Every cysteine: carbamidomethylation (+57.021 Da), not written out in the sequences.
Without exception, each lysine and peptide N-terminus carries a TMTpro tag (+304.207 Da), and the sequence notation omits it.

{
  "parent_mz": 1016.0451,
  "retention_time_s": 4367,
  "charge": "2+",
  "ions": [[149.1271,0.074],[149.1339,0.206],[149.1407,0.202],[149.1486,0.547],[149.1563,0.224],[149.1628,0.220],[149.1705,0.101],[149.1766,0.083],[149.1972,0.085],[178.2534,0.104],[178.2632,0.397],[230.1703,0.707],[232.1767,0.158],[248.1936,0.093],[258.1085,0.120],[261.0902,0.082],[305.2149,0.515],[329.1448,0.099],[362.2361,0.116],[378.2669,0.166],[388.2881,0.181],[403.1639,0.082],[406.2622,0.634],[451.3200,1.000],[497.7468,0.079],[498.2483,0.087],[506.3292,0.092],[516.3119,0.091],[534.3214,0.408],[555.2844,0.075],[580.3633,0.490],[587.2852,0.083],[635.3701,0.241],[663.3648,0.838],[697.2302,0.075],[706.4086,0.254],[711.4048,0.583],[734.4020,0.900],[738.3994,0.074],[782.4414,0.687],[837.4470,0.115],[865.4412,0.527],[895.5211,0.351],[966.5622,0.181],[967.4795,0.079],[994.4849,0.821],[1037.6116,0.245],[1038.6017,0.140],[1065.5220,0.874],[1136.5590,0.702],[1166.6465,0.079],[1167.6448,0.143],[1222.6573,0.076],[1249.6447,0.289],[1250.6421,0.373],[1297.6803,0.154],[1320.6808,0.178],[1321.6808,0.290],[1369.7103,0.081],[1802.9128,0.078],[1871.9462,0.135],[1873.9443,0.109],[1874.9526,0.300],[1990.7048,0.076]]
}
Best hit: TQEAMEAALAMEK
Match confidence: 0.99
Modified residues: only the fixed ones
Chemical formula: C74[13C]14H149N17[15N]4O28S2
Calculated monoisotopic mass: 2030.0673 Da
Precursor error: +4.1 ppm
Explained intensity: 68%
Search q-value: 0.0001
Residues the ladder does not order: none
Interpreted peaks: [(451.3200, "y1"), (734.4020, "b4"), (1065.5220, "b7"), (663.3648, "b3"), (994.4849, "b6"), (1136.5590, "b8"), (782.4414, "y4"), (406.2622, "b1"), (711.4048, "y3"), (865.4412, "b5"), (305.2149, "intact tag"), (580.3633, "y2"), (534.3214, "b2"), (1250.6421, "b9 isotope"), (895.5211, "y5"), (1249.6447, "b9"), (706.4086, "a4"), (635.3701, "a3"), (966.5622, "y6"), (1320.6808, "b10"), (378.2669, "a1"), (1297.6803, "y9"), (258.1085, "int(QE)"), (837.4470, "a5"), (329.1448, "int(QEA)"), (506.3292, "a2"), (516.3119, "b2-H2O"), (261.0902, "int(ME)"), (403.1639, "int(AMEA)"), (1166.6465, "y8")]

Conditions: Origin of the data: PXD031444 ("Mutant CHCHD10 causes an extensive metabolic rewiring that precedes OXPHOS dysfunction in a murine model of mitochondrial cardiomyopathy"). Derived from Mus musculus. The protein sample was treated with trypsin for digestion. Acquired on Orbitrap Fusion Lumos with HCD.